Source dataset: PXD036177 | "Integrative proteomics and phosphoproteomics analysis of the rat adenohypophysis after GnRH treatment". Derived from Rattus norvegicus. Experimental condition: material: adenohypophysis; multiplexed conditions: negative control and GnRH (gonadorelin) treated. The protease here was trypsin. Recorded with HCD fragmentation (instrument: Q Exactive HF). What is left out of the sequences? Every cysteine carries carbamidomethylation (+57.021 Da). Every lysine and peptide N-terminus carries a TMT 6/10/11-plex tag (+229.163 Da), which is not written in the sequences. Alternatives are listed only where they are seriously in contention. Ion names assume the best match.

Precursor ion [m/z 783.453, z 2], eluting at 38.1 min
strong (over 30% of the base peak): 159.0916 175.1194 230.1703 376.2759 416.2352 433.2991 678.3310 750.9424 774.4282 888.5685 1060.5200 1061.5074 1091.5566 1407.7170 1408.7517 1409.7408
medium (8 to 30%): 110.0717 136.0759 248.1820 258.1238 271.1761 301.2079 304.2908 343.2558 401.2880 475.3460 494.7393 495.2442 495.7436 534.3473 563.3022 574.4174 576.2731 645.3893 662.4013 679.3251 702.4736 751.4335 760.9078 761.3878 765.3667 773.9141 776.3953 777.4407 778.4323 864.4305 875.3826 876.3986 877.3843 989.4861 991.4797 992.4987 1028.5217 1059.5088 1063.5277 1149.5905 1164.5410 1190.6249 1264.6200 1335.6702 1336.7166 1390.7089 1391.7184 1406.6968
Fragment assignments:
m/z 230.1703: whole tag
m/z 376.2759: y1
m/z 475.3460: y2
m/z 563.3022: b3
m/z 574.4174: y3
m/z 678.3310: b4
m/z 702.4736: y4
m/z 765.3667: b5
m/z 864.4305: b6
m/z 888.5685: y6
m/z 992.4987: b7
m/z 1091.5566: b8
m/z 1190.6249: b9
Top candidate: GFEDSVQVVK (prob. 0.95)
Modifications: only the fixed ones
Formula: C65[13C]8H118N14[15N]2O21
Calculated monoisotopic mass: 1564.8867 Da
Intensity explained: 27%
Bond coverage: 7 of 9
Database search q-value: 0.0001
Order taken from the database: G1-E3